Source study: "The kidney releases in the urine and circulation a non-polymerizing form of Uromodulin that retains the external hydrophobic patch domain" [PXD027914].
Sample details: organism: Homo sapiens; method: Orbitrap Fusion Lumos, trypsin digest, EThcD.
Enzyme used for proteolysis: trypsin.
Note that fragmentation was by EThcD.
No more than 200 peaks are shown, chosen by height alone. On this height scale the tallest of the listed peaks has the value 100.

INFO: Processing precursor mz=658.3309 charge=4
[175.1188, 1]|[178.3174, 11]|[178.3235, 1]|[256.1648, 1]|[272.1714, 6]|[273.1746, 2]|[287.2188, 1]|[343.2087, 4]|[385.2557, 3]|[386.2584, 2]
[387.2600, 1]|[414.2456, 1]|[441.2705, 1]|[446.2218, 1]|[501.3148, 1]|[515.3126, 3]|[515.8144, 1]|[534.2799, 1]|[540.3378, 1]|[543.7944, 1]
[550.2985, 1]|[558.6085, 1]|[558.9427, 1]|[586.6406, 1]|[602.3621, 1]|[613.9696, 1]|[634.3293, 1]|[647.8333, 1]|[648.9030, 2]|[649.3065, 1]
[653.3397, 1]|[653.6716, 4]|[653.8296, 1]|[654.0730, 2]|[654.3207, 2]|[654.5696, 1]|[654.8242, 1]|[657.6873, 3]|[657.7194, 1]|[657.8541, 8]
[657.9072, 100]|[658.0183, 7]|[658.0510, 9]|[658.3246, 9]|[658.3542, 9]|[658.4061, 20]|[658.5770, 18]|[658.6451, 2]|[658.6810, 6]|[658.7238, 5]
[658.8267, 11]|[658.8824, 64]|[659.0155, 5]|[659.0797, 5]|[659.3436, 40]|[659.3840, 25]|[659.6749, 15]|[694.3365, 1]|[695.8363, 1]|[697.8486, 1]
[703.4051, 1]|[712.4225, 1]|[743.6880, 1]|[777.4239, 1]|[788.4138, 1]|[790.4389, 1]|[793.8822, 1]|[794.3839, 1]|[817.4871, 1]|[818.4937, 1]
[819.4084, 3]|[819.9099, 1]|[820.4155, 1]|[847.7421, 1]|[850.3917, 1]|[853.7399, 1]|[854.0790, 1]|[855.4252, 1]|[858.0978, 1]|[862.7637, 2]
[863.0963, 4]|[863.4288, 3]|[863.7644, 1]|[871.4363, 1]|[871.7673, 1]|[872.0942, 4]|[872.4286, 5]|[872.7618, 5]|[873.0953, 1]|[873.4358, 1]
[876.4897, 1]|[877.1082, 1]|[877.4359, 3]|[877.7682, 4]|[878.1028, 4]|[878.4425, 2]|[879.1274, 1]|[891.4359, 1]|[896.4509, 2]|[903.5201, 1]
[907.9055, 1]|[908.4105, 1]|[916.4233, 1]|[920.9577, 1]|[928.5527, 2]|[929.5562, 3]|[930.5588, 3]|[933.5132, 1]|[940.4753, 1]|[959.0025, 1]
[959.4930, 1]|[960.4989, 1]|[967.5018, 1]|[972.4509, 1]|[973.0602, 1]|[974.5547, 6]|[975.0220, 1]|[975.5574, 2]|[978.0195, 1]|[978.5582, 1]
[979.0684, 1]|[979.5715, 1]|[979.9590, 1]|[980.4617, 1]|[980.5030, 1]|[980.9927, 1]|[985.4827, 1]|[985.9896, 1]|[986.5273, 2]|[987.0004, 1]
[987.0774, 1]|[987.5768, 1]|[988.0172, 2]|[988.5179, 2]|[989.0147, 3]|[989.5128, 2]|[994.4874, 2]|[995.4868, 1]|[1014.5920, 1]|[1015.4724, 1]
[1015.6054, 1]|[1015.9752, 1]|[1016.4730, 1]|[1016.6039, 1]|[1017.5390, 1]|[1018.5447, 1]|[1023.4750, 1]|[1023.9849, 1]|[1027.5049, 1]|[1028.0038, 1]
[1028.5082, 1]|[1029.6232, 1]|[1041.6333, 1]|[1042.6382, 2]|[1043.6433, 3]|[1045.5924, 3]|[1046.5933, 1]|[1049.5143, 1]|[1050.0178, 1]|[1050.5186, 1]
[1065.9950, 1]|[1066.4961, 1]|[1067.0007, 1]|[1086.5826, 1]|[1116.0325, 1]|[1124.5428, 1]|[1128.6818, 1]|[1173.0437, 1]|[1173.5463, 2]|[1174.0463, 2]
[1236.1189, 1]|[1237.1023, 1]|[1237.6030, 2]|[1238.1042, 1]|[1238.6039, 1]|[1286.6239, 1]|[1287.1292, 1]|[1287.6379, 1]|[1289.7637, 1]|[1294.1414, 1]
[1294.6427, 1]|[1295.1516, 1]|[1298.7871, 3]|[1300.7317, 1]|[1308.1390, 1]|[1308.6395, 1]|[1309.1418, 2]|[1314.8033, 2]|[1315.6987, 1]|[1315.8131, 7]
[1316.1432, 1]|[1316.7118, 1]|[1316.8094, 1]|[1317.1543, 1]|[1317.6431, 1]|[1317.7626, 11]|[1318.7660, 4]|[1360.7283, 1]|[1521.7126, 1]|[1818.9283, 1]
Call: RLDVTSKDEFGEVGSAFNQFVER - strong
Calculated monoisotopic mass: 2629.2772 Da | Precursor mass error: +6.6 ppm | Intensity explained: 15% | Cleavages seen: 12 of 22 | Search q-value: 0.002 | Precursor neutral mass: 2629.294 Da
Peak assignments:
- precursor(4+)+i, 658.58
- precursor(4+), 658.32
- precursor(3+)+i, 877.77
- precursor(3+)+2i, 878.10
- c15(2+), 819.41
- precursor(3+), 877.44
- z11, 1237.60
- precursor(3+)+3i, 878.44
- z21(2+)+i, 1173.55
- precursor-NH3(4+)+i, 654.32
- z21(2+)+2i, 1174.05
- z8, 994.49
- precursor-NH3(4+), 654.07
- y14(2+), 793.88
- z21(2+), 1173.04
- c7, 817.49
- c2, 287.22
- c15(2+)+i, 819.91
- z18(2+), 1015.47
- c19(2+), 1049.51
- c5, 602.36
- z11+i, 1238.60
- y17(2+)+i, 980.46
- c18(2+)+i, 985.99
- z18(2+)+i, 1015.98
- y1, 175.12
- y18(2+)+i, 1023.98
- b19(3+), 694.34
- b9-NH3, 1027.50
- z16(2+)+i, 908.41
- precursor-NH3(4+)+3i, 654.82
- c19(2+)+i, 1050.02
- y18(2+), 1023.48
- z19(2+), 1066.00
- z16(2+), 907.91
- precursor-NH3(4+)+2i, 654.57
- c22(2+), 1237.10
- c18(2+), 985.48
- c19(2+)+2i, 1050.52
- y14(2+)+i, 794.38
- z19(2+)+i, 1066.50
- precursor-H2O(4+), 653.83
- y4, 550.30
- z18(2+)+2i, 1016.47
- z8+H, 995.49
- z19(2+)+2i, 1067.00
- b9-NH3+i, 1028.51
- y17(2+), 979.96
- c12(2+), 697.85
- c15(2+)+2i, 820.42
- z15(2+), 850.39
- c4, 501.31
- c7+i, 818.49
- z4, 534.28